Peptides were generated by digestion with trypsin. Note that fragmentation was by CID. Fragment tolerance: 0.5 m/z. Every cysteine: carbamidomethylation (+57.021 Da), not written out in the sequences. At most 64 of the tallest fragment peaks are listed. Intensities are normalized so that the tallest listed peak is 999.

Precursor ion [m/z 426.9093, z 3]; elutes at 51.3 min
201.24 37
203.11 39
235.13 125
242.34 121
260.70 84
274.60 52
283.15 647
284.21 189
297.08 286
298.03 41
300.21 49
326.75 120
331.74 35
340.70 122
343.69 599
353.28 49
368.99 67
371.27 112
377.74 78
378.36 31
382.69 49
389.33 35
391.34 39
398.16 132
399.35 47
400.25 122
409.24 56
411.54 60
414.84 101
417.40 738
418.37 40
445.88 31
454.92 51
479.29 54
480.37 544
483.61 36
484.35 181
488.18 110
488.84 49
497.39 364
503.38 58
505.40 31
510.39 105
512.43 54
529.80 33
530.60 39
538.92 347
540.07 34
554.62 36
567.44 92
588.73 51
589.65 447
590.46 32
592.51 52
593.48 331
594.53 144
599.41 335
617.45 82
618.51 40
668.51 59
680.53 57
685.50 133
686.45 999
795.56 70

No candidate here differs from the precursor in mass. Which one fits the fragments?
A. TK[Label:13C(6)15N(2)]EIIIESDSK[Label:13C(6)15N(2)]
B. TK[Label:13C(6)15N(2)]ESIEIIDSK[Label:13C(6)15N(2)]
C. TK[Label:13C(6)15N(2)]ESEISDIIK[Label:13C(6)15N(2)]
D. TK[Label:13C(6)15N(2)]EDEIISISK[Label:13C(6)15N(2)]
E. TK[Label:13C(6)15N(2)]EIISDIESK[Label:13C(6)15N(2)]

The peptide is TK[Label:13C(6)15N(2)]EIISDIESK[Label:13C(6)15N(2)] (E).

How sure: firm
Fragment assignments:
| m/z | ion |
|---|---|
| 242.34 | y2 |
| 297.08 | b5++ |
| 300.21 | y5++ |
| 340.70 | b6++ |
| 343.69 | y6++ |
| 353.28 | y3-H2O |
| 371.27 | y3 |
| 398.16 | b7++ |
| 400.25 | y7++ |
| 454.92 | b8++ |
| 480.37 | b4 |
| 484.35 | y4 |
| 510.39 | b9-H2O++ |
| 589.65 | y10++ |
| 593.48 | b5 |
| 594.53 | b5 13C |
| 599.41 | y5 |
| 680.53 | b6 |
| 686.45 | y6 |
| 795.56 | b7 |